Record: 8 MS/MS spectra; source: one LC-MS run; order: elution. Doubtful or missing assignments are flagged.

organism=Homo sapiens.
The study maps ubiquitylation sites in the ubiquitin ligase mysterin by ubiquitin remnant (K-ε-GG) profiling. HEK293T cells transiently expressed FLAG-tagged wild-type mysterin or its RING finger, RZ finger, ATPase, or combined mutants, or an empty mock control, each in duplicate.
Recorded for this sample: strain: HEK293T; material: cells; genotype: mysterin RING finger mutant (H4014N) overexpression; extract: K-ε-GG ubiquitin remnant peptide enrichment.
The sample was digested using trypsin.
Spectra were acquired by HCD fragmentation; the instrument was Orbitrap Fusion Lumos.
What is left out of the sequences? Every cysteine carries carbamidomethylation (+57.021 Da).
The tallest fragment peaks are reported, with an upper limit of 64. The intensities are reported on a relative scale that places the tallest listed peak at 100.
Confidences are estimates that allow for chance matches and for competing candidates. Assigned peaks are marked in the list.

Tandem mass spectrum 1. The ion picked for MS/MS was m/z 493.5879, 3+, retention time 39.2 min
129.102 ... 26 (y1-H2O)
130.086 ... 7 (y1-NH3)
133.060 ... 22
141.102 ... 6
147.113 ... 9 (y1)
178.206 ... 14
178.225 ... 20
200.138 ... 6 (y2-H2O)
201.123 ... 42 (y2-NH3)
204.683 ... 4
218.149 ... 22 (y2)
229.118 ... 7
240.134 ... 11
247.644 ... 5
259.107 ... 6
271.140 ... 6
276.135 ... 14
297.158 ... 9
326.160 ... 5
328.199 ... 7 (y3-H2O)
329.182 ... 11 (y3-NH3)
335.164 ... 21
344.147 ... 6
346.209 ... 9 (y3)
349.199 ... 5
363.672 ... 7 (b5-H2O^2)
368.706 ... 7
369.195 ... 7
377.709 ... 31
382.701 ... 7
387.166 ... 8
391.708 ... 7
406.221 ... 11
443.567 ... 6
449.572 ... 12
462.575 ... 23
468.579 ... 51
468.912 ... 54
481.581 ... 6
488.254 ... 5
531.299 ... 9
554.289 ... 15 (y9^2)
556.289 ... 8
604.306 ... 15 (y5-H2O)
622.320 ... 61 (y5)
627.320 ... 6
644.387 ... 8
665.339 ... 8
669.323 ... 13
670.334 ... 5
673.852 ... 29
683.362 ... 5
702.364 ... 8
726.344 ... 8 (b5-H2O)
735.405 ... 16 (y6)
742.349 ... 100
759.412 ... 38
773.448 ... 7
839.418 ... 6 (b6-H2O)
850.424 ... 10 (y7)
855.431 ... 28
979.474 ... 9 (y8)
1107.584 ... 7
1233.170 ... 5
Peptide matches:
1. EK(gg)KEDLEFQAK: 80%
2. EKK(gg)EDLEFQAK: 20%
Positional isomers that this scan does not fully resolve.
Protein match: DNA repair protein complementing XP-C cells (XPC, Q01831)
Species: Homo sapiens
Observed mass: 1477.742 Da

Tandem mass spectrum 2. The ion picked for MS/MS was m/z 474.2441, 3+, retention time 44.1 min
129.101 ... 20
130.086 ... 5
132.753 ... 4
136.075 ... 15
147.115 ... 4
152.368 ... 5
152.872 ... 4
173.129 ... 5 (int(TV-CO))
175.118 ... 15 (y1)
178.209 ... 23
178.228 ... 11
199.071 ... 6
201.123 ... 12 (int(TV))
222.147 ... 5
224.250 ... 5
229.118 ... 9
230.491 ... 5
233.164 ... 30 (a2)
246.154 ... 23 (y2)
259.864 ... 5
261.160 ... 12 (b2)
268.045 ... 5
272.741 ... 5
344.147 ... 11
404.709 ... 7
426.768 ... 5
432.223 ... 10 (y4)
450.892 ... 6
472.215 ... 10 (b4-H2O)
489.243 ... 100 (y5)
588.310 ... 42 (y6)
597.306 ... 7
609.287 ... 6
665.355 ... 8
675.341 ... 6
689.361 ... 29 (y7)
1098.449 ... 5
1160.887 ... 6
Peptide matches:
1. IFNDK(gg)TVGGEAR: 99%
Modifications: a diglycine remnant of ubiquitin on K5
Protein match: Methionine synthase (MTR, Q99707)
Species: Homo sapiens
Observed mass: 1419.710 Da
Order not fixed by the main ion series: I1-F2, N3-K5, G9-E10

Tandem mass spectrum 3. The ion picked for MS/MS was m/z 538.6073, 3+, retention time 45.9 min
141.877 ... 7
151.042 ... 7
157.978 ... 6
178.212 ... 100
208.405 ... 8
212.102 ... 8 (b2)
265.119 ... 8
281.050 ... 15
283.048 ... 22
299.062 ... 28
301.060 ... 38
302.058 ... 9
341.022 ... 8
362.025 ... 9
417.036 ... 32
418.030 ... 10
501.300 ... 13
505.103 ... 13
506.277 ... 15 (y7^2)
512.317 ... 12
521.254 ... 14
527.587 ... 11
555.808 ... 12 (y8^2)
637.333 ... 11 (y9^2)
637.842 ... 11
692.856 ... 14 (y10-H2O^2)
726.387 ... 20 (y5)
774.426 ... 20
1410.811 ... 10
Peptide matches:
1. NPEYVWVHEK(gg)AK: 65%
2. NPEYVWVHEKAK(gg): 25%
Positional isomers that this scan does not fully resolve.
Protein match: Probable ATP-dependent RNA helicase DDX10 (DDX10, Q13206)
Species: Homo sapiens
Observed mass: 1612.800 Da

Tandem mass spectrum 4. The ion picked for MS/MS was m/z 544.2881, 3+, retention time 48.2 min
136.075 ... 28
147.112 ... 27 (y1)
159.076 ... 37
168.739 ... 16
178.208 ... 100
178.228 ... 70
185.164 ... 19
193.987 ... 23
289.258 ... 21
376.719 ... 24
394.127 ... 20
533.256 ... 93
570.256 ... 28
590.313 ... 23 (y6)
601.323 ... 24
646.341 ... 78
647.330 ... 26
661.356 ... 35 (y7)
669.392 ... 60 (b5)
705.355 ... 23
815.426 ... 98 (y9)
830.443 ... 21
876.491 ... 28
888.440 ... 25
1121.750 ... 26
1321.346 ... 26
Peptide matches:
1. K(gg)IAELM(ox)PGASGAEVK: 90%
Modifications: a diglycine remnant of ubiquitin on K1 and oxidation on M6
Protein match: 26S proteasome regulatory subunit 8 (PSMC5, P62195)
Species: Homo sapiens
Observed mass: 1629.842 Da
Order not fixed by the main ion series: K1-L5, P7-G8, S10-V14

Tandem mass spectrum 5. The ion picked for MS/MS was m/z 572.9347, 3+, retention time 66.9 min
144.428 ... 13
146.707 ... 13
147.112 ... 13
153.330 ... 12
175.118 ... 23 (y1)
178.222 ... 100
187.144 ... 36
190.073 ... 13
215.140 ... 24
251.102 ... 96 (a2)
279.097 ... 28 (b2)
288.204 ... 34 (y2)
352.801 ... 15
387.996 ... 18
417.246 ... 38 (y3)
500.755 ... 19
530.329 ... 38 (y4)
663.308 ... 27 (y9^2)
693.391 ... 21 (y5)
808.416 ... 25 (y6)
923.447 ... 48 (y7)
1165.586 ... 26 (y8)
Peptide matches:
1. DYICK(gg)DDYIELR: 99%
Modifications: a diglycine remnant of ubiquitin on K5
Protein match: m7GpppN-mRNA hydrolase (DCP2, Q8IU60)
Species: Homo sapiens
Observed mass: 1715.782 Da
Order not fixed by the main ion series: D1-Y2

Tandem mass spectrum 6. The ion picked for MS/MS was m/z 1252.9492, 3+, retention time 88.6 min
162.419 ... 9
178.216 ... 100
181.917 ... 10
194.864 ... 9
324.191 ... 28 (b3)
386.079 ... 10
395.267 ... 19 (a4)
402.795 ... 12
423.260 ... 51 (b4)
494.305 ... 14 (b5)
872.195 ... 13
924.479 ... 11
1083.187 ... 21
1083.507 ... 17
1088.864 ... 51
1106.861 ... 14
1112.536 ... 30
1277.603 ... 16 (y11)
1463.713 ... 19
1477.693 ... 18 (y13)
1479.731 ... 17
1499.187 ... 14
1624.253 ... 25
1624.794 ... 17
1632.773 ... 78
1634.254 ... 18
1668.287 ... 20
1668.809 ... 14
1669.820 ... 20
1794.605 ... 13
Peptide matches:
1. (pyro)-QVLVAPGNAGTACSEK(gg)ISNTAISISDHTALAQFCK: 60%
Observed mass: 3755.826 Da

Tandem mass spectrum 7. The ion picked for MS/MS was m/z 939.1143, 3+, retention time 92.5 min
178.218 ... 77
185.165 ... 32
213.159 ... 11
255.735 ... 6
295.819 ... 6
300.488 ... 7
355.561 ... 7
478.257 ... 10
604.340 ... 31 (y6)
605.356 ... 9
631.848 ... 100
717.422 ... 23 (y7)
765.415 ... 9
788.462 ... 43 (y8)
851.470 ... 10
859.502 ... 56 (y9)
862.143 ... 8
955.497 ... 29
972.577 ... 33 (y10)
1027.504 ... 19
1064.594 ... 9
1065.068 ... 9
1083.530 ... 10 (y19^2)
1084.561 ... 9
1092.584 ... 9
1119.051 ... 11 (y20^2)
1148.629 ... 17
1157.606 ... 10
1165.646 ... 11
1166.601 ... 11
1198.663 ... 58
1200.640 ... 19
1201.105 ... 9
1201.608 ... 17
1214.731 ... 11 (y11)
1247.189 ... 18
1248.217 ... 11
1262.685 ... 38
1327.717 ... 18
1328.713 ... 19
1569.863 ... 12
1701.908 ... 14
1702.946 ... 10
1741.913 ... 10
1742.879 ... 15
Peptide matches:
1. AGEGTYALDSESCMEK(gg)LAALSASLAR: 90%
Modifications: a diglycine remnant of ubiquitin on K16
Protein match: Pescadillo homolog (PES1, O00541)
Species: Homo sapiens
Observed mass: 2814.321 Da
Order not fixed by the main ion series: A1-Y6, L8-E15, S21-R26

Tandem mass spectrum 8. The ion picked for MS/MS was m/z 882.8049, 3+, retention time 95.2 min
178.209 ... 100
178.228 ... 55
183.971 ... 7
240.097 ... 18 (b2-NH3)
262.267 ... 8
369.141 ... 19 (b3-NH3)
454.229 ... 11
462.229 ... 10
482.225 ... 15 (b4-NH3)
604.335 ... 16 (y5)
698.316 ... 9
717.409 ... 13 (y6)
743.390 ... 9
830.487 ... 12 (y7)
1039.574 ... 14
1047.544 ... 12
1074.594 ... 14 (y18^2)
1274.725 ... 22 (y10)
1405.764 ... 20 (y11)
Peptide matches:
1. QQEIASITEQLMTTK(gg)LISELQK: 90%
Modifications: a diglycine remnant of ubiquitin on K15
Protein match: Telomere-associated protein RIF1 (RIF1, Q5UIP0)
Species: Homo sapiens
Observed mass: 2645.393 Da
Order not fixed by the main ion series: Q1-I4, A5-L11, T13-K15, S18-K22